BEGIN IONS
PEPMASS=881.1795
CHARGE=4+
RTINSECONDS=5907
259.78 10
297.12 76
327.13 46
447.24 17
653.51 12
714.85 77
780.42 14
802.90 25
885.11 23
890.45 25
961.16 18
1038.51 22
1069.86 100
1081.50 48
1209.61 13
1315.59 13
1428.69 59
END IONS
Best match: EANPNDEVVHIDLYKENIPHIDADVFSGWGK (90%)
Modified residues: none
Molecular formula: C158H233N41O51
Monoisotopic mass: 3520.6899 Da
Mass error: -0.3 ppm
Explained intensity: 86%
Bond coverage: 8 of 30
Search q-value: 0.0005
Source protein: FMN-dependent NADH:quinone oxidoreductase 2 (azoR2, O32224)
Protein positions: 32-62
Protein's organism: Bacillus subtilis
Neutral mass: 3520.689 Da
Order taken from the database: E1-N3, P4-D6, E7-V8, V9-L13, Y14-I18, P19-I21, D22-D24, V25-S27, G28-K31
Identified fragments:
297.12 → b3-H2O
327.13 → PND internal
447.24 → y4
714.85 → y13^2
780.42 → y7
885.11 → y23^3
961.16 → y25^3
1038.51 → y18^2
1069.86 → y28^3
1081.50 → y10
1315.59 → b12-H2O
1428.69 → y13

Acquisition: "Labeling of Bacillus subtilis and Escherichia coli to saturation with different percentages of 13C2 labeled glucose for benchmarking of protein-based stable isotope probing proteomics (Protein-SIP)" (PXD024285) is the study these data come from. The study covers Escherichia coli and Bacillus subtilis subsp. subtilis 6051-HGW. Cell pellets lysed in SDS/DTT buffer at 95 °C, FASP tryptic digestion; 400-800 ng peptides on C18 precolumn and 50 cm PepMap C18 column, 140 min gradient, Q Exactive Plus, MS1 resolution 70,000, data-dependent MS/MS. Recorded for this sample: strain: ATCC 6051; material: cells; medium: Bacillus minimal medium with glucose; treatment: glucose-2-13C labeling; dose: 0% 13C2 glucose (natural abundance). Digestion protease: trypsin. The measurements used Q Exactive Plus as the mass spectrometer and HCD for fragmentation.